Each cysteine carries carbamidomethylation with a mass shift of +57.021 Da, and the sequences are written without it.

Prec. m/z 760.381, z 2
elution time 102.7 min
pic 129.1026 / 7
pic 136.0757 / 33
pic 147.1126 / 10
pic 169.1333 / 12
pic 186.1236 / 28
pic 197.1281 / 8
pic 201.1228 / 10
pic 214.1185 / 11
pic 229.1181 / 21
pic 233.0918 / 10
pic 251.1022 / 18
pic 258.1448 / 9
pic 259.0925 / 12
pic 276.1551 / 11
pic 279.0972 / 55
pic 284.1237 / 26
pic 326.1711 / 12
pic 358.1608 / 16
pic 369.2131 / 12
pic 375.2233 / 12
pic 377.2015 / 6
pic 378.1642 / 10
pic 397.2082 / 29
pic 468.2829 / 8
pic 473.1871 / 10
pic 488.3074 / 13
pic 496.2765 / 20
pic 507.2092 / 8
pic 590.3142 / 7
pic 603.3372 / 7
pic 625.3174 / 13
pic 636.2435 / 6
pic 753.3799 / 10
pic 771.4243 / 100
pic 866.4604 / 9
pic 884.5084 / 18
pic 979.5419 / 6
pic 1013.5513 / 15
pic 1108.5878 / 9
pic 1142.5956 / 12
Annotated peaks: 147.1126: y1+ | 276.1551: y2+ | 375.2233: y3+ | 488.3074: y4+ | 603.3372: y5+ | 771.4243: y7+ | 884.5084: y8+ | 1013.5513: y9+ | 1142.5956: y10+ | 279.0972: b2+ | 378.1642: b3+ | 507.2092: b4+ | 129.1026: y1-H2O+ | 258.1448: y2-H2O+ | 251.1022: a2+ | 201.1228: int(VE-CO) | 229.1181: int(VE) | 259.0925: int(EE) | 284.1237: int(PAD) | 358.1608: int(VEE) | 397.2082: int(IPAD) | 473.1871: int(DVEE) | 496.2765: int(PADLV) | 625.3174: int(PADLVE) | 136.0757: imm. Y
Best match: YDVEEIPADLVEK
Probability correct: 0.99
Chemical formula: C68H106N14O25
Calculated mass: 1518.7454 Da
Bonds covered: 10 of 12
Source protein: Elongation factor G (fusA, A0AAI8MNR2)
Taxon: Helicobacter cinaedi
Measured neutral mass: 1518.747 Da
Likely co-fragmented peptide: NTPVEILYSQVEK, charge 2, m/z 760.40; its peaks: 590.3142: y5+ | 753.3799: y6+ | 866.4604: y7+ | 979.5419: y8+ | 1108.5878: y9+

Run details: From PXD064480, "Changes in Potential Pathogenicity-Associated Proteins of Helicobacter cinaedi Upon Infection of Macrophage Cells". In terms of species, the sample is from Helicobacter cinaedi CCUG 18818 = ATCC BAA-847. Conditions of this sample: strain: ATCC BAA-847. For digestion, trypsin was used. What were the spectra measured on? Q Exactive HF.